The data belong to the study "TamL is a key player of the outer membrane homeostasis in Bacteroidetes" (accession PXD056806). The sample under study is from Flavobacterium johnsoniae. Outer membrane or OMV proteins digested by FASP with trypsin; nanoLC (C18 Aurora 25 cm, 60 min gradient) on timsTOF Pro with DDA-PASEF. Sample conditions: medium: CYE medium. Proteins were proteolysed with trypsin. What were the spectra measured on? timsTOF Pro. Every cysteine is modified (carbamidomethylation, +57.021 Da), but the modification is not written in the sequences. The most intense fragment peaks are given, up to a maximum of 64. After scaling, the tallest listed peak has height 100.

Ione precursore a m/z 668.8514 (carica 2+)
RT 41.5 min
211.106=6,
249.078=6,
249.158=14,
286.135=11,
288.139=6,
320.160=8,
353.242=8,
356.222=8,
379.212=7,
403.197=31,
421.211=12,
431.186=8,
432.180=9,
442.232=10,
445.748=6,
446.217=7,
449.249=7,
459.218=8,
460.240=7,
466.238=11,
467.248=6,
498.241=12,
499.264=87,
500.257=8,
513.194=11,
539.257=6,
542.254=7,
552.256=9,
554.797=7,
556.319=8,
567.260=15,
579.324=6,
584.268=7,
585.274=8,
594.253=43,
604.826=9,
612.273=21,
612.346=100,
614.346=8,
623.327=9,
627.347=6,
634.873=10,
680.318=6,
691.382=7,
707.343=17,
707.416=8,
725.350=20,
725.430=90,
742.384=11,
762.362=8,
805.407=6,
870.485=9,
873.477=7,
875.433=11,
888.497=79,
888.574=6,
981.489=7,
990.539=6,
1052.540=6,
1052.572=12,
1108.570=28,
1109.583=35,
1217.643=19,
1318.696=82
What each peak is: 612.346 is y6, 725.430 is y7, 499.264 is y5, 888.497 is y8, 594.253 is b5-H2O, 1109.583 is y10 iso1, 1108.570 is y10, 612.273 is b5, 725.350 is b6, 707.343 is b6-H2O, 286.135 is b3, 870.485 is y8-H2O, 320.160 is int VGY, 431.186 is b4-H2O, 707.416 is y7-H2O, 554.797 is y10²⁺, 584.268 is a5, 379.212 is int IGHA, 211.106 is b2-H2O
Putative peptide: EVGYYIIGHASK
P(correct): 99%
Competing matches: none
Chemical formula: C62H93N15O18 | Monoisotopic mass: 1335.6823 Da | Share of listed intensity explained: 55% | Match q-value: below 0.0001